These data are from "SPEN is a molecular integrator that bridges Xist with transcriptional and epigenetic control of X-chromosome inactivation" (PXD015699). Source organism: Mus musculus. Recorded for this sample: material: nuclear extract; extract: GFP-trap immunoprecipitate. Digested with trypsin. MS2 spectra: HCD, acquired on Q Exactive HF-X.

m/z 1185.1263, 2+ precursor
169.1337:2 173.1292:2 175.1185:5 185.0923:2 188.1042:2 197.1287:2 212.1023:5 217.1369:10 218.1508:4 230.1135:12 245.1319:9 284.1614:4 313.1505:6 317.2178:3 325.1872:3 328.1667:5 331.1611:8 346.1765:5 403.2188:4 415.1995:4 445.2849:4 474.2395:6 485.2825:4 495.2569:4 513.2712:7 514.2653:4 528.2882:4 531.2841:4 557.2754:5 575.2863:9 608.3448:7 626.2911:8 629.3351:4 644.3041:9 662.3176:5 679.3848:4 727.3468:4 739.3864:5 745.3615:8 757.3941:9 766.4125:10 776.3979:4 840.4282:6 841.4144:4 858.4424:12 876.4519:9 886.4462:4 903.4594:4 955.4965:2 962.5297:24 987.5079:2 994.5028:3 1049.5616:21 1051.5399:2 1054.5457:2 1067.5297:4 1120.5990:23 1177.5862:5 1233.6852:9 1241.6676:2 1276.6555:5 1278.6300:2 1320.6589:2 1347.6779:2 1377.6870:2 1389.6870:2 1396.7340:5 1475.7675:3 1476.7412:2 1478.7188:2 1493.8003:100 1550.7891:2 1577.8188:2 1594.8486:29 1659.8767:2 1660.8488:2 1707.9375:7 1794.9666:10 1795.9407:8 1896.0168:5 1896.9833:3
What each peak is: y2 (218.1508); y3 (317.2178); y5 (608.3448); y6 (679.3848); y7 (766.4125); y9 (962.5297); y10 (1049.5616); y11 (1120.5990); y12 (1233.6852); y13 (1396.7340); y14 (1493.8003); y15 (1594.8486); y16 (1707.9375); y17 (1794.9666); y18 (1896.0168); b2 (245.1319); b3 (346.1765); b4 (474.2395); b5 (575.2863); b6 (662.3176); b8 (876.4519); y15-17 (1577.8188); y20-17^2 (1054.5457); b3-18 (328.1667); b5-18 (557.2754); b6-18 (644.3041); b7-18 (757.3941); b8-18 (858.4424); b9-18 (955.4965); a2 (217.1369); internal-PV-28 (169.1337); internal-SP (185.0923); internal-PV (197.1287); internal-TQ-18 (212.1023); internal-TQ (230.1135); internal-SPV (284.1614); internal-TQT-18 (313.1505); internal-TQT (331.1611); internal-TSLT (403.2188)
Interpretation: MITQTSLTPYIASPVSAYQVAK [secure]
PTMs: none
Calculated mass: 2368.2348 Da
Error: +1.4 ppm
Share of listed intensity explained: 72%
Cleavages seen: 17 of 21
Neutral mass: 2368.238 Da
Order taken from the database: M1-I2, P14-V15, Y18-Q19, A21-K22